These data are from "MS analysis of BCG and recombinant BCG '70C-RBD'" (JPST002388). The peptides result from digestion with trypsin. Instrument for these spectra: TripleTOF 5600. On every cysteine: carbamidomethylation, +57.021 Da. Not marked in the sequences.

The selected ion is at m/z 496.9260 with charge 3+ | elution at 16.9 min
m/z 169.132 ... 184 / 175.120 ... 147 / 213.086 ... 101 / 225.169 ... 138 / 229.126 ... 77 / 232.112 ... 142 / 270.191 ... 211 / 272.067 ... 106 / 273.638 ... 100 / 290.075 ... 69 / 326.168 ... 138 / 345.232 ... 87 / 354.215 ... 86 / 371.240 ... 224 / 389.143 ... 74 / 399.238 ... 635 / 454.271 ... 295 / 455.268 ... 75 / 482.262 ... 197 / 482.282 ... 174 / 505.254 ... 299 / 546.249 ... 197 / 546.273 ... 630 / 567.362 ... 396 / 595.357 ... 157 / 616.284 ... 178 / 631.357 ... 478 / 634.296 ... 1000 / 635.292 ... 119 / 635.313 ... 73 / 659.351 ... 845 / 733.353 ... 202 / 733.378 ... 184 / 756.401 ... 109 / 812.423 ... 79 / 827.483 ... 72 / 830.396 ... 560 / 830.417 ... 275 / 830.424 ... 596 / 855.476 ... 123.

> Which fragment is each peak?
{"y1": 175.120, "y2-NH3": 229.126, "b2": 270.191, "int. EC-H2O": 272.067, "b4++": 273.638, "int. EC": 290.075, "int. PVE": 326.168, "y3": 345.232, "a3": 371.240, "int. VEC": 389.143, "b3": 399.238, "y4": 505.254, "b4": 546.273, "b5-CH4SO": 595.357, "y5-H2O": 616.284, "a5": 631.357, "y5": 634.296, "y5 iso1": 635.292, "b5": 659.351, "y6": 733.378, "b6": 756.401, "y7-H2O": 812.423, "a7": 827.483, "y7": 830.417, "b7": 855.476}

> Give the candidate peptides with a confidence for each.
RLEM(ox)LPVECVAR - almost certain, 99%